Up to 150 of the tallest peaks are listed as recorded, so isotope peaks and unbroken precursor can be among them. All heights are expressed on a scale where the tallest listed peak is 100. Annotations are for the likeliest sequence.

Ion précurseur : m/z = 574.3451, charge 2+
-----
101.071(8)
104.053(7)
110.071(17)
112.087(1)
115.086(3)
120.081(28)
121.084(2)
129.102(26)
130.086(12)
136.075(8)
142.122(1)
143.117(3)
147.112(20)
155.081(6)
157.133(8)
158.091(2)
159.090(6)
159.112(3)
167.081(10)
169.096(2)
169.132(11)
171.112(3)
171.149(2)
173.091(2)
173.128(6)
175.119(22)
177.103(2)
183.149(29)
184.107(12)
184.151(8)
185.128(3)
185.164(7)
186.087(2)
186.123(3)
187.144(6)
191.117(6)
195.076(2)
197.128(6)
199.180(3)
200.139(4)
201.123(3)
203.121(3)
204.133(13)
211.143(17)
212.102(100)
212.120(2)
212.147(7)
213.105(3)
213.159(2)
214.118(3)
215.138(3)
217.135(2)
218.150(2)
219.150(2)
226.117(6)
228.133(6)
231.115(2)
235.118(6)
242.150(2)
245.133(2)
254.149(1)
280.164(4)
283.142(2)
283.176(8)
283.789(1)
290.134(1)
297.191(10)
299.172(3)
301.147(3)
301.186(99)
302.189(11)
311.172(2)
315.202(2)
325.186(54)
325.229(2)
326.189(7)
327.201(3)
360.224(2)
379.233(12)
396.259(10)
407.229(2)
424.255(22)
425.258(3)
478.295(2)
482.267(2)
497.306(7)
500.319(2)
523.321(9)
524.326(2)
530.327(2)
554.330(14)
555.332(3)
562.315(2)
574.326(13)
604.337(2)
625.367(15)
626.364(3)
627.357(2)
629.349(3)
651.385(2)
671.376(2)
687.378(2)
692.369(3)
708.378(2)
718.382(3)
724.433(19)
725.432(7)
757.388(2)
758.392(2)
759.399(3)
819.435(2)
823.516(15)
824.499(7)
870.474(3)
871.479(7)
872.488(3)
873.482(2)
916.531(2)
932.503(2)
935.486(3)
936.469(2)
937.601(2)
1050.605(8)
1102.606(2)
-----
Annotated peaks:
mz,ion
129.102,y1-H2O
130.086,y1-NH3
143.117,VA-CO internal
147.112,y1
155.081,GP internal
169.132,PV-CO internal
171.112,VA internal
184.107,a2
185.164,IV-CO internal
186.123,y2-H2O
195.076,b2-NH3
197.128,PV internal
200.139,NI-CO internal
204.133,y2
212.102,b2
213.105,b2 13C
213.159,IV internal
226.117,AGP internal
228.133,NI internal
254.149,GPV internal
283.176,y3-H2O
297.191,a3
301.186,y3
302.189,y3 13C
325.186,b3
326.189,b3 13C
327.201,NIV internal
396.259,a4
407.229,b4-NH3
424.255,b4
425.258,b4 13C
497.306,y5
523.321,b5
524.326,b5 13C
554.330,y6
555.332,y6 13C
625.367,y7
651.385,b7
724.433,y8
725.432,y8 13C
Match: PNIVVAGPVPGK
How sure: 99%
Theoretical neutral mass: 1146.6761 Da; Precursor mass error: -0.4 ppm; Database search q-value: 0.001; Observed mass: 1146.676 Da; Residues the ladder does not order: P1-N2, P8-V9

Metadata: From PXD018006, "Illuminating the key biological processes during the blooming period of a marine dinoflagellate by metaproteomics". Biological source: Prorocentrum donghaiense. Conditions of this sample: material: cells (field phytoplankton); setting: coastal sea, dinoflagellate bloom area; extract: tryptic peptides, high-pH reversed-phase fraction. Proteolysis was carried out with trypsin. Instrument used: Q Exactive HF. Fragmentation used: HCD.